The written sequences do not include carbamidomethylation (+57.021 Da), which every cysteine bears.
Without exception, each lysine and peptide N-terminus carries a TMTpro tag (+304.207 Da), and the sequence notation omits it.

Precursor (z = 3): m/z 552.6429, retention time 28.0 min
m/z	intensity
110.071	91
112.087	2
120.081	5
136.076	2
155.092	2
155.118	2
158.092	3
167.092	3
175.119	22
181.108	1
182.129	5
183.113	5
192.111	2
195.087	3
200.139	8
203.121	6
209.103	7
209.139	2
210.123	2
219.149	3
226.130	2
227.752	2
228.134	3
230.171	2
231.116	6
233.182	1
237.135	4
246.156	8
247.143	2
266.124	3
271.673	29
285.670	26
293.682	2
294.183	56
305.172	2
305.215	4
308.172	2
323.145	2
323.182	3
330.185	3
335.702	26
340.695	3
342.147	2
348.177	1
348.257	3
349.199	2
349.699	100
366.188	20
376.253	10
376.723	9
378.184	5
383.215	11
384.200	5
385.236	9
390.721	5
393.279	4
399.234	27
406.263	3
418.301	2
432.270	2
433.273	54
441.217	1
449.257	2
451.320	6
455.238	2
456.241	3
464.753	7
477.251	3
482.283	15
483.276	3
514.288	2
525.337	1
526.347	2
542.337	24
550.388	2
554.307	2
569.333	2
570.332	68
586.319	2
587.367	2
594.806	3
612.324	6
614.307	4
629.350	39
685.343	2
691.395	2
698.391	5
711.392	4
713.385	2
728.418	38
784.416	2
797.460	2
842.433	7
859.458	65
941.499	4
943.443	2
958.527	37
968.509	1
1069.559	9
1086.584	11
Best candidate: AGHQVMVFVHAR
Conf.: 0.99
Other possibilities: -
Mods: only the fixed ones
Elemental formula: C68[13C]7H119N21[15N]2O17S
Source protein: Activating signal cointegrator 1 complex subunit 3 (ASCC3, Q8N3C0)
Position in protein: 714-725
Taxon: Homo sapiens
Neutral mass: 1654.907 Da
Order taken from the database: none
Fragment matches: 110.071 -> immonium H, 112.087 -> immonium R-NH3, 120.081 -> immonium F, 158.092 -> y1-NH3, 167.092 -> int(GH-CO), 175.119 -> y1, 181.108 -> int(HA-CO), 192.111 -> y3++, 195.087 -> int(GH), 200.139 -> int(QV-CO), 203.121 -> int(VM-CO), 209.103 -> int(HA), 209.139 -> int(VH-CO), 219.149 -> int(VF-CO), 228.134 -> int(QV), 231.116 -> int(VM), 237.135 -> int(VH), 246.156 -> y2, 247.143 -> int(VF), 266.124 -> int(HQ), 285.670 -> b3++, 305.215 -> tag ion, 308.172 -> int(VHA), 323.145 -> int(GHQ), 330.185 -> int(VMV), 340.695 -> b4-H2O++, 348.257 -> a1, 349.699 -> b4++, 366.188 -> y3-NH3, 376.253 -> b1, 378.184 -> int(MVF), 383.215 -> y3, 384.200 -> int(FVH), 390.721 -> b5-NH3++, 399.234 -> b5++, 433.273 -> b2, 455.238 -> int(FVHA), 456.241 -> b6-NH3++, 464.753 -> b6++, 477.251 -> int(VMVF), 482.283 -> y4, 514.288 -> b7++, 542.337 -> a3, 570.332 -> b3, 612.324 -> y10++, 629.350 -> y5, 698.391 -> b4, 711.392 -> y6-NH3, 728.418 -> y6, 797.460 -> b5, 842.433 -> y7-NH3, 859.458 -> y7, 941.499 -> y8-NH3, 958.527 -> y8, 1069.559 -> y9-NH3, 1086.584 -> y9

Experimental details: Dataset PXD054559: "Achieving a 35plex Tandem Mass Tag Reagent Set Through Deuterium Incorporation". Species: Homo sapiens. Conditions of this sample: material: cells. The digesting enzyme was trypsin. The fragmentation method was HCD.